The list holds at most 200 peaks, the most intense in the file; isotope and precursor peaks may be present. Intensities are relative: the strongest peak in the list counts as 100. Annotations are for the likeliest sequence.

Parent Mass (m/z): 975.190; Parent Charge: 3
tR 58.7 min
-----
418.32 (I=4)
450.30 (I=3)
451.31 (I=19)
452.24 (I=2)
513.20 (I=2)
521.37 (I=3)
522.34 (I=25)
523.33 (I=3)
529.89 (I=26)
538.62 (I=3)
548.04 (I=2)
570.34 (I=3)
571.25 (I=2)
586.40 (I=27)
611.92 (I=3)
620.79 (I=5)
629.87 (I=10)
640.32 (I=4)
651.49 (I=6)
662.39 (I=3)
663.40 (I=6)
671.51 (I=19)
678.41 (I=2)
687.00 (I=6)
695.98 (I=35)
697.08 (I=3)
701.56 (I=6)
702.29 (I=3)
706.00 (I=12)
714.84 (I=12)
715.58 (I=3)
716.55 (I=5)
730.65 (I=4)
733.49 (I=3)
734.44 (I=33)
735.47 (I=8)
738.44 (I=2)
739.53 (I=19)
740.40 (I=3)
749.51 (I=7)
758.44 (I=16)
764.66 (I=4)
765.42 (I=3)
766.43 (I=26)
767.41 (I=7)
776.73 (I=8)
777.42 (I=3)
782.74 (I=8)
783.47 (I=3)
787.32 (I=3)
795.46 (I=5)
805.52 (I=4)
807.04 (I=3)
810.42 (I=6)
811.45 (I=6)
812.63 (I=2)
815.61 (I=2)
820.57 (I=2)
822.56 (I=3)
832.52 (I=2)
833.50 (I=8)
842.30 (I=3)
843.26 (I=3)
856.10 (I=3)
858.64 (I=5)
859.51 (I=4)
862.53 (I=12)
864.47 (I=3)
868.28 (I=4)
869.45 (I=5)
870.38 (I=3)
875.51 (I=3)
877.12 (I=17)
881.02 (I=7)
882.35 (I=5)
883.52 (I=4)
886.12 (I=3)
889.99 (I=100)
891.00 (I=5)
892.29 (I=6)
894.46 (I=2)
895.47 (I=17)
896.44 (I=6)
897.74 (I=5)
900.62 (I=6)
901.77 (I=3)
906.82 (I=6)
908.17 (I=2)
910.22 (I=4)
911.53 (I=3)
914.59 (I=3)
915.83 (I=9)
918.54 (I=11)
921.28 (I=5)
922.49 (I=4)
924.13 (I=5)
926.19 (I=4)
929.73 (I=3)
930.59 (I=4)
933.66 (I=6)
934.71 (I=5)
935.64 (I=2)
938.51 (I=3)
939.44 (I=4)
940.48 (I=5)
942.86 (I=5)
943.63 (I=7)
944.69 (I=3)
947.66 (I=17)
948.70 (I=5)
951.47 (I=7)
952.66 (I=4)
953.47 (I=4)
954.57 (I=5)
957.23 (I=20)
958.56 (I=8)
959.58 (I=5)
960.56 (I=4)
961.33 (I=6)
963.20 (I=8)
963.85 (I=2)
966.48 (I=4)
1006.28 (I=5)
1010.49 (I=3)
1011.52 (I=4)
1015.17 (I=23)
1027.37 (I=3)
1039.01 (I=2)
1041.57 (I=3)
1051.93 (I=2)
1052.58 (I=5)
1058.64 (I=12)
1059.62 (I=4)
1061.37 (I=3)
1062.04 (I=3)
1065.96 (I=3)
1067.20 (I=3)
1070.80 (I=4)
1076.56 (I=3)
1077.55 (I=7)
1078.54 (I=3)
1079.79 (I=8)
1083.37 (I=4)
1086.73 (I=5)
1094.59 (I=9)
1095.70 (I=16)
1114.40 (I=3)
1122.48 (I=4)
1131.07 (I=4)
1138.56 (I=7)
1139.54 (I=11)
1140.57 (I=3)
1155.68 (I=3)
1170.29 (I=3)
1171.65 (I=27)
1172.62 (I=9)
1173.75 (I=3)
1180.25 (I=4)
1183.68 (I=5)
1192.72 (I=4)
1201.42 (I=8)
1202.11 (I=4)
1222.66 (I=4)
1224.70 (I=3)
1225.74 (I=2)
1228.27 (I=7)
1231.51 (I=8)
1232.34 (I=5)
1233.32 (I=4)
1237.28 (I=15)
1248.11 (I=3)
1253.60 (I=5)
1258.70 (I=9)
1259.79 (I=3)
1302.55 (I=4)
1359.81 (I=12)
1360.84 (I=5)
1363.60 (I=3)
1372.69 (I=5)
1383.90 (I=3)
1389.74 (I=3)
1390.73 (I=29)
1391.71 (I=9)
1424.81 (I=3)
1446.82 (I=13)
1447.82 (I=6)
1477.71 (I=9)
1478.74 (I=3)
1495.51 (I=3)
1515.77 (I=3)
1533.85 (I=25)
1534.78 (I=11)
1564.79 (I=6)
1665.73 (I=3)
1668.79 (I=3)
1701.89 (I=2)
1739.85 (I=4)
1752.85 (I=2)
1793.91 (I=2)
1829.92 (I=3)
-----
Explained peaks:
ion	m/z
b1	418.32
y1	451.31
y1+i	452.24
y2	522.34
y2+i	523.33
b8^2	529.89
b9^2	586.40
b10^2	629.87
y3	651.49
b4	663.40
b11-H2O^2	671.51
y10^2	695.98
b12-H2O^2	714.84
b5	734.44
b5+i	735.47
y11^2	739.53
b13-H2O^2	758.44
y4	766.43
y12^2	782.74
y13^2	833.50
y14^2	877.12
y5	895.47
y5+i	896.44
b16^2	915.83
y6	966.48
b18^2	1015.17
b8	1058.64
b8+i	1059.62
y7	1094.59
y18^2	1095.70
b9	1171.65
b9+i	1172.62
y8	1222.66
b22^2	1237.28
b10	1258.70
b10+i	1259.79
b11	1359.81
b11+i	1360.84
y10	1390.73
y10+i	1391.71
b12	1446.82
b12+i	1447.82
y11	1477.71
y11+i	1478.74
b13	1533.85
b13+i	1534.78
y12	1564.79
y13	1665.73
b15	1701.89
y14	1752.85
b16	1829.92
Proposed sequence: (+304.21)-LGSTAPQVLSTSSPAQQAEN(+0.98)EAK(+304.21)
Match confidence: 0.98
Molecular formula: C112[13C]14H209N29[15N]4O45
Calculated mass: 2922.5431 Da
Matched intensity: 46%
Cleavages seen: 17 of 22
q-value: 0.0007
Taxon: Homo sapiens
Observed mass: 2922.548 Da
Residues the ladder does not order: G2-T4, P6-V8, P14-A15

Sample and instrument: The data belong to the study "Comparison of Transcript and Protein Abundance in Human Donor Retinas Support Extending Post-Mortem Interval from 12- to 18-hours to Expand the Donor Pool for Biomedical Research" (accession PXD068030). Taxon: Homo sapiens. Recorded for this sample: material: retina (macular punch inferior to fovea); mixed in multiplex: post-mortem interval 12 h and 18 h, 7 donors; fraction: high pH fraction 26% acetonitrile. Proteolysis was carried out with trypsin. MS instrument: Orbitrap Eclipse | fragmentation: CID. MS2 resolution: low (0.5 m/z tolerance).